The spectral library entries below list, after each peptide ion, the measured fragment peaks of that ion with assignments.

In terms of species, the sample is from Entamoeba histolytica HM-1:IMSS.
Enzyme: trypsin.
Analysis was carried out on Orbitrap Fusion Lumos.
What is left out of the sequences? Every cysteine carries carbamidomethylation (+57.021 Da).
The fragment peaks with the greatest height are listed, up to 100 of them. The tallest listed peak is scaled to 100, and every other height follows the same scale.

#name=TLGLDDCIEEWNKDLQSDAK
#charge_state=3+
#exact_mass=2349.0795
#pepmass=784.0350
# mass/charge,Abundance,Annotation
169.134,2,
171.113,5,int LG
173.128,2,
175.119,2,
181.097,1,
183.112,2,
183.149,2,
185.092,1,
187.144,100,a2
197.128,2,b2-H2O
199.108,1,
199.181,3,
200.139,3,y2-H2O
201.123,3,y2-NH3
211.144,1,
213.087,1,
215.139,18,b2
218.150,14,y2
226.119,1,
227.176,1,
228.134,1,
229.119,2,int LD
230.113,3,
243.109,1,
243.134,1,int IE
244.213,15,
246.128,2,int CI-CO
254.150,2,b3-H2O
261.125,1,
272.160,11,b3
274.121,1,int CI
276.065,2,int DC
286.139,2,int GLD
292.130,1,
298.140,1,
300.082,1,
300.203,7,
333.177,3,y3
340.199,2,
357.250,2,
391.092,4,int DDC
392.198,2,
401.165,2,int GLDD
413.165,2,
418.194,1,
420.209,7,y4
425.743,2,
504.175,2,int LDDC
530.256,1,y5-H2O
531.242,1,y5-NH3
548.268,4,y5
561.195,3,
633.219,1,
646.287,1,
661.352,6,y6
667.323,1,y11++
674.282,2,
722.839,1,y12-H2O++
731.843,3,y12++
758.369,1,y7-H2O
773.343,1,
775.866,1,
776.379,6,y7
788.385,2,y13++
803.328,1,
850.478,1,
868.400,6,y14++
886.432,1,
904.477,4,y8
925.914,6,y15++
932.360,1,
939.450,1,
942.446,1,
974.915,2,y16-NH3++
983.427,12,y16++
985.491,1,
987.453,1,
999.474,1,
1001.489,1,y9-NH3
1018.516,8,y9
1039.972,3,y17++
1059.474,2,y18-H2O++
1059.971,4,y18-NH3++
1068.481,26,y18++
1118.450,1,
1204.597,9,y10
1245.539,1,
1315.625,2,y11-H2O
1316.633,3,
1333.638,7,y11
1339.625,1,
1418.594,1,
1444.675,2,y12-H2O
1445.661,2,y12-NH3
1462.681,10,y12
1475.613,2,
1575.761,3,y13
1588.683,2,
1716.751,1,
1918.803,2,
Estimated confidence: confident

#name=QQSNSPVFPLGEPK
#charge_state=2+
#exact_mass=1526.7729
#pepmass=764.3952
# mass/charge,Abundance,Annotation
157.133,52,
158.092,4,
159.092,4,
169.134,9,int PV-CO
174.160,5,
175.119,10,
183.149,9,int PL-CO
185.128,13,
185.165,11,
197.129,7,int PV
199.072,5,
202.082,13,int SN
211.119,6,
211.144,5,int PL
212.103,8,
213.160,5,
223.072,4,
226.083,5,
226.155,11,y2-H2O
228.134,14,
239.114,17,b2-H2O
240.098,34,b2-NH3
242.150,5,
244.093,10,
244.166,64,y2
244.213,23,
257.125,17,b2
268.166,5,int PLG
282.109,7,
289.114,9,int SNS
300.119,5,
300.203,11,
301.187,22,
313.188,8,
326.146,5,b3-H2O
327.130,8,b3-NH3
340.126,6,
344.197,5,int PVF
355.198,6,y3-H2O
369.212,4,
374.240,5,
378.141,5,
385.257,9,
391.196,8,
395.194,6,
397.208,28,int PLGE
423.163,7,
430.230,16,y4
440.189,6,b4-H2O
505.241,5,
509.211,6,
510.194,16,
511.179,7,
512.272,7,
514.300,5,
521.279,6,
527.223,9,b5-H2O
528.204,27,b5-NH3
537.303,14,
543.316,5,y5
544.279,10,
588.348,5,
618.325,6,
628.340,11,
640.366,100,y6
671.351,6,
672.354,7,
679.306,4,
723.339,9,b7-H2O
724.330,7,b7-NH3
740.396,15,
744.296,4,
746.877,11,
755.389,40,precursor-H2O++
762.395,5,
787.433,50,y7
814.422,26,
827.428,6,
833.390,4,
842.419,5,
847.423,5,
856.336,5,
870.411,16,b8-H2O
886.499,10,y8
927.502,7,
955.395,5,
971.530,6,
972.538,13,
983.555,66,y9
988.462,7,
1041.545,10,
1044.479,7,
1070.586,21,y10
1133.568,4,
1170.589,5,
1184.630,9,y11
1266.612,17,b12-H2O
1271.664,31,y12
1284.641,4,
1360.695,5,
Estimated confidence: confident

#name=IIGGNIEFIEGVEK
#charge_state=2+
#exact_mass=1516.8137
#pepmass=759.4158
# mass/charge,Abundance,Annotation
155.082,4,
159.091,4,
169.097,13,
173.128,16,
175.119,11,
183.113,4,
183.149,10,
187.071,4,
187.144,7,
197.128,5,
199.181,100,a2
200.139,5,
201.123,8,
202.082,4,
207.113,5,
211.144,4,
213.087,3,
214.119,4,
214.155,7,
215.139,6,
218.150,4,
219.113,14,
219.149,28,
227.175,49,b2
228.134,5,int IGG
229.093,7,int GGN
235.107,5,
240.134,5,
242.150,5,
243.134,7,
244.093,5,
244.213,63,
247.144,7,
249.160,6,
258.145,9,y2-H2O
259.092,4,
262.119,4,
267.116,12,
268.165,4,
272.172,4,
276.155,6,y2
277.154,3,
284.196,4,b3
295.111,4,
297.155,4,
300.203,25,
314.185,5,
316.165,3,
342.177,12,int IGGN
361.219,13,
392.196,4,
410.240,9,
432.245,18,y4
438.235,8,b5-NH3
455.262,5,b5
460.288,10,
561.288,18,y5
572.304,17,
573.371,6,
601.261,5,
604.315,6,
618.283,4,
645.838,8,
663.329,5,
674.372,13,y6
675.333,5,
714.347,4,
721.383,3,
731.371,5,
762.393,3,
783.508,25,
784.510,31,
788.423,3,
821.440,20,y7
851.443,4,
876.441,13,
897.551,8,
898.555,13,
932.471,5,y8-H2O
950.482,35,y8
975.510,10,
1016.506,4,
1018.529,8,
1026.598,7,
1027.597,15,
1046.548,8,y9-NH3
1063.569,10,y9
1094.535,9,
1143.600,24,b11
1156.639,5,
1177.613,4,y10
1213.664,7,
1234.631,7,y11
1269.681,10,
1270.684,40,
1274.632,4,y12-NH3
1290.674,5,
1291.653,67,y12
1404.738,5,y13
1417.741,4,
Estimated confidence: confident

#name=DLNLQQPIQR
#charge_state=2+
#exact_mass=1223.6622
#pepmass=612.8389
# mass/charge,Abundance,Annotation
129.066,13,
129.102,27,
130.065,3,
130.086,9,
132.081,8,
136.076,31,
141.102,4,
147.113,16,
157.109,4,y1-H2O
157.133,3,
158.092,15,y1-NH3
159.092,5,
172.108,5,
173.128,4,
175.119,57,y1
183.113,9,
187.087,11,
187.144,3,
193.097,3,
199.181,3,
200.139,23,int LN-CO
201.123,95,a2
205.097,5,
207.113,9,
211.108,3,b2-H2O
215.114,13,
222.123,5,
228.134,13,int LN
229.118,45,b2
231.113,8,
232.140,6,
234.145,3,
235.108,23,
240.098,4,
242.150,7,int LQ
243.110,3,
244.213,35,
249.124,9,
256.129,3,
257.124,4,int QQ
260.139,33,
286.152,4,y2-NH3
288.134,16,
299.061,4,
300.203,16,
303.178,12,y2
317.218,3,
319.177,4,
325.150,6,b3-H2O
337.153,5,
339.165,4,
339.203,3,int QPI
343.161,56,b3
355.070,11,
356.192,7,int NLQ
357.067,15,
362.182,47,
369.212,4,
370.209,3,int LQQ
373.208,16,
376.214,6,
379.209,5,
382.176,10,
415.208,3,
416.261,3,y3
428.250,5,a4
433.218,7,
439.196,4,
456.246,16,b4
460.240,3,
496.287,9,y4-NH3
513.314,100,y4
547.273,6,
567.272,5,b5-NH3
578.271,5,
579.252,4,
595.298,9,
596.282,31,
599.283,4,
623.362,10,
624.348,13,y5-NH3
641.372,62,y5
662.299,7,
751.422,6,
752.405,17,y6-NH3
769.430,93,y6
779.416,6,
791.341,12,
882.514,46,y7
892.497,7,
928.443,3,
938.407,42,
952.472,3,
962.502,4,
979.534,9,y8-NH3
996.558,34,y8
1007.519,4,
1027.513,5,
1098.544,5,
1120.612,7,
Estimated confidence: confident

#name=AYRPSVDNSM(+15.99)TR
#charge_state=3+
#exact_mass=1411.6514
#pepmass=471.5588
# mass/charge,Abundance,Annotation
147.059,12,
147.113,31,
157.108,7,y1-H2O
157.134,12,
158.093,10,y1-NH3
169.134,7,
175.119,37,y1
185.092,10,
187.144,35,
197.129,16,
203.592,8,y3-NH3++
207.113,44,a2
213.087,9,
215.140,12,
221.144,7,
225.098,11,
230.082,26,
231.098,8,
235.108,9,b2
244.213,40,
255.621,7,y4++
259.139,6,y2-NH3
274.153,16,
276.167,24,y2
286.610,7,
289.163,8,
300.203,25,
303.145,13,
306.678,7,
314.681,7,
315.182,7,
320.172,11,
323.687,37,
358.185,11,
359.205,15,y3-CH4SO
383.167,11,
388.162,6,
391.209,36,b3
399.177,24,
400.194,67,
400.225,8,
412.266,7,
423.203,21,y3
430.715,7,
431.177,100,
436.197,10,
439.716,18,
443.237,7,
444.220,16,
446.234,26,y4-CH4SO
485.278,13,
503.282,6,
510.234,38,y4
520.222,6,
535.264,7,
543.254,10,
547.298,25,a5
549.269,10,
555.287,20,
557.283,30,b5-H2O
560.279,41,y5-CH4SO
575.292,100,b5
581.775,7,
591.853,9,
599.261,25,
604.270,7,
607.250,10,y5-NH3
613.846,13,
621.796,10,
624.275,36,y5
630.802,16,
632.325,21,
635.246,7,
639.323,6,
639.819,8,
640.267,9,
646.367,32,a6
653.796,9,
658.276,25,
662.804,9,y11-NH3++
663.306,10,y11-NH3++ isotope
664.305,39,
665.300,8,
671.311,10,y11++
674.363,19,b6
675.303,39,y6-CH4SO
687.297,7,
715.368,12,
717.425,11,
718.355,15,
722.279,15,y6-NH3
728.301,59,
739.302,25,y6
765.354,21,
775.367,22,
779.360,24,
789.386,44,b7
790.312,10,
829.351,40,
839.361,36,
Estimated confidence: confident

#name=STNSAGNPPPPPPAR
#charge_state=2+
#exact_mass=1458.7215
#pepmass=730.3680
# mass/charge,Abundance,Annotation
161.092,3,a2
175.119,4,y1
202.083,3,int NS
235.306,2,
244.216,3,
263.758,2,
285.119,4,b3-H2O
303.129,4,b3
305.334,2,
317.688,8,
364.859,2,
366.214,13,y7++
372.152,3,b4-H2O
405.951,2,
414.740,23,y8++
426.163,3,
440.262,7,y4
442.156,3,
443.190,3,b5-H2O
455.234,2,
457.798,2,
483.183,3,
500.211,3,b6-H2O
518.221,3,b6
537.314,11,y5
569.230,3,
570.216,4,
579.217,3,
580.200,3,
598.215,2,
614.258,3,b7-H2O
615.238,5,b7-NH3
632.263,3,b7
634.366,22,y6
666.300,3,
712.294,2,b8-NH3
828.471,100,y8
923.422,3,b10
942.517,9,y9
999.533,21,y10
1070.570,3,y11
1157.604,3,y12
1492.210,3,
Estimated confidence: confident